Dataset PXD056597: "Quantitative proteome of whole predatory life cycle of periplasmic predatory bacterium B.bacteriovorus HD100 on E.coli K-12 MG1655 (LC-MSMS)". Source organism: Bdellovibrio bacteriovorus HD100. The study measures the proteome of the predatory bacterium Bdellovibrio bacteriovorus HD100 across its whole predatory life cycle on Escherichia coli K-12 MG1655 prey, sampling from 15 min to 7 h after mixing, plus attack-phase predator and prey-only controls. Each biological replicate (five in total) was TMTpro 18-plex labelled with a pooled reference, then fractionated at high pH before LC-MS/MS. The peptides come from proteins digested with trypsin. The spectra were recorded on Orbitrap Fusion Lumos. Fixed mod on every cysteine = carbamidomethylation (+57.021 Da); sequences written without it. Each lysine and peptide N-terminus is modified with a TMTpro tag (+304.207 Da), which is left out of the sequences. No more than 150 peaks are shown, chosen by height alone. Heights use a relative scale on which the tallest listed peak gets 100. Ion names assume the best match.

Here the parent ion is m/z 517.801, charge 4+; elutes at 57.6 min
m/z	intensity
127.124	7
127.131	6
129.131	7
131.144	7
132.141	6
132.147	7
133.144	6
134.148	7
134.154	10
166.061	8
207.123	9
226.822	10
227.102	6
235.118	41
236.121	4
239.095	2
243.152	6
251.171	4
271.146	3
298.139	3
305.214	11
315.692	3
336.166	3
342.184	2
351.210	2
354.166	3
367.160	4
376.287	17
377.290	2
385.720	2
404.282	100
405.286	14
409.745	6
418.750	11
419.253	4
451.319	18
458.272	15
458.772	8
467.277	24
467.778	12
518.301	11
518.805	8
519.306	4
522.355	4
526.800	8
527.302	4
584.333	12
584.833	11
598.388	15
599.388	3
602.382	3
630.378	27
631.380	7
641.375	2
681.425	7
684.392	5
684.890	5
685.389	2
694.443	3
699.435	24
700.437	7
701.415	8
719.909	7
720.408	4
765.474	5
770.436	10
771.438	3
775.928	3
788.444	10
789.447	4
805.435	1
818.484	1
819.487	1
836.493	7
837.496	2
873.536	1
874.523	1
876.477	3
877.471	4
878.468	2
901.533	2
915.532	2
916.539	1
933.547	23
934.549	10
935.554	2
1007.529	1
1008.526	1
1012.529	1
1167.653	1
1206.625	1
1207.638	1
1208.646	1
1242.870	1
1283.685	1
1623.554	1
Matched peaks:
* 451.319 = y1
* 598.388 = y2
* 699.435 = y3
* 836.493 = y4
* 418.750 = y4++
* 933.547 = y5
* 467.277 = y5++
* 1167.653 = y7
* 584.333 = y7++
* 684.392 = y9++
* 719.909 = y10++
* 404.282 = b1
* 630.378 = b3
* 701.415 = b4
* 788.444 = b5
* 901.533 = b6
* 681.425 = y3-H2O
* 818.484 = y4-H2O
* 409.745 = y4-H2O++
* 915.532 = y5-H2O
* 458.272 = y5-H2O++
* 526.800 = y6-H2O++
* 770.436 = b5-H2O
* 376.287 = a1
* 602.382 = a3
* 873.536 = a6
* 207.123 = int. PH-CO
* 227.102 = int. PE
* 235.118 = int. PH
* 298.139 = int. PEA
* 336.166 = int. PHT
* 305.214 = intact tag
* 127.124 = tag reporter
* 127.131 = tag reporter
* 129.131 = tag reporter
* 131.144 = tag reporter
* 132.141 = tag reporter
* 132.147 = tag reporter
* 133.144 = tag reporter
* 134.148 = tag reporter
* 134.154 = tag reporter
* 236.121 = int. PH 13C
* 377.290 = a1 13C
* 405.286 = b1 13C
* 419.253 = y4++ 13C
* 458.772 = y5-H2O++ 13C
* 467.778 = y5++ 13C
* 527.302 = y6-H2O++ 13C
* 584.833 = y7++ 13C
* 599.388 = y2 13C
* 631.380 = b3 13C
* 684.890 = y9++ 13C
* 685.389 = y9++ 13C2
* 700.437 = y3 13C
* 720.408 = y10++ 13C
* 771.438 = b5-H2O 13C
* 789.447 = b5 13C
* 819.487 = y4-H2O 13C
* 837.496 = y4 13C
* 916.539 = y5-H2O 13C
* 934.549 = y5 13C
* 935.554 = y5 13C2
Candidate peptides:
1) VPEASLPHPHTFK	almost certain, 99%
Mods: only the fixed ones
Source protein: Type 2 DNA topoisomerase 6 subunit B (top6B, Q6MJB6)
Taxon: Bdellovibrio bacteriovorus